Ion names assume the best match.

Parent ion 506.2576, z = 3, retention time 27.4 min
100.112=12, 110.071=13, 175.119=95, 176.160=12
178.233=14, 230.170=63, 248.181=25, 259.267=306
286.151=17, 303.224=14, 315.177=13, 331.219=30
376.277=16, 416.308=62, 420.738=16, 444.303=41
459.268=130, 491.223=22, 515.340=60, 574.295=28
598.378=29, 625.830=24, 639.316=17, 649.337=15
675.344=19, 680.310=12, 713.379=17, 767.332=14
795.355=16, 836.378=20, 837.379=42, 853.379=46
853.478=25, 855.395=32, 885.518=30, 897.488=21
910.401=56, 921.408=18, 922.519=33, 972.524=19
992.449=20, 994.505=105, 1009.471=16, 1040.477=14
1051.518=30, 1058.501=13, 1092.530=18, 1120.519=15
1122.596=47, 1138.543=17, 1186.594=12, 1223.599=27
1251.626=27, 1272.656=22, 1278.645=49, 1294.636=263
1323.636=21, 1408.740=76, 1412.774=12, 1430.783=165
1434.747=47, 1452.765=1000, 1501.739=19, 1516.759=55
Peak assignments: -
Candidate sequences: no peptide assigned
Observed mass: 1515.751 Da

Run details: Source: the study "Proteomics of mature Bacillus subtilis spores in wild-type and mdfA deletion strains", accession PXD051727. Source species: Bacillus subtilis PY79. The sample: strain: PY79; material: mature spores; extract: high pH reversed-phase peptide fraction; fraction: 3. Proteolysis: trypsin. Source instrument: Orbitrap Fusion.